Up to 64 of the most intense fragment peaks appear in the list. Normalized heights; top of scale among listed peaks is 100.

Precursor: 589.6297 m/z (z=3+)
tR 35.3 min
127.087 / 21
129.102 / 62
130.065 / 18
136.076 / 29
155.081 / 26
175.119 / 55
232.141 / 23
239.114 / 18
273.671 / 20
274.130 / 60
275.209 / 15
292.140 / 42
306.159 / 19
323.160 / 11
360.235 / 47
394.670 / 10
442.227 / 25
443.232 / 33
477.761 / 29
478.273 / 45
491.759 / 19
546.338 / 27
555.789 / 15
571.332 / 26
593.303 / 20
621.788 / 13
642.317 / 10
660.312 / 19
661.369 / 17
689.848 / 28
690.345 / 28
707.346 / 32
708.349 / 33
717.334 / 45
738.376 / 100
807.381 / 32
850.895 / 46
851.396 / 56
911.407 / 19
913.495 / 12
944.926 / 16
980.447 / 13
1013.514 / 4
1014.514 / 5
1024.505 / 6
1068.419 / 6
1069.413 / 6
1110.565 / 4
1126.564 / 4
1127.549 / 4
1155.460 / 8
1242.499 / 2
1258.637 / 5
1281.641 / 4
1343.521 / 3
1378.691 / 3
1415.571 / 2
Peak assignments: 175.119 is y1 +R | 306.159 is y2 +M | 660.312 is y5 +PQE | 717.334 is y6 +G | 911.407 is y8 +GH | 1024.505 is y9 +L | 1281.641 is y12 +SGL | 1378.691 is y13 +P | 689.848 is y13^2 | 738.376 is y14^2 +P | 155.081 is b2 +GP | 292.140 is b3 +H | 913.495 is b10 | 274.130 is b3-18 | 127.087 is a2 | 690.345 is y13^2 M+1
Interpretation: GPHPPSGLLGHGPQEMR
Probability correct: 0.99
PTMs: none | Monoisotopic mass: 1765.8682 Da | Precursor mass error: -0.5 ppm | Explained intensity: 37% | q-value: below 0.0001 | Protein match: pre-mRNA 3' end processing protein WDR33 (Wdr33, Q8K4P0) | Position in protein: 806-822 | Organism: Mus musculus | Residues the ladder does not order: G1-P2, S6-L8, P13-E15

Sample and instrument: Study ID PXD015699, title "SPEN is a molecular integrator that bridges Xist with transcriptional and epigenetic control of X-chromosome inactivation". Taxon: Mus musculus. The proteins had been digested by trypsin. Instrument used: Q Exactive HF-X. Fragmentation used: HCD.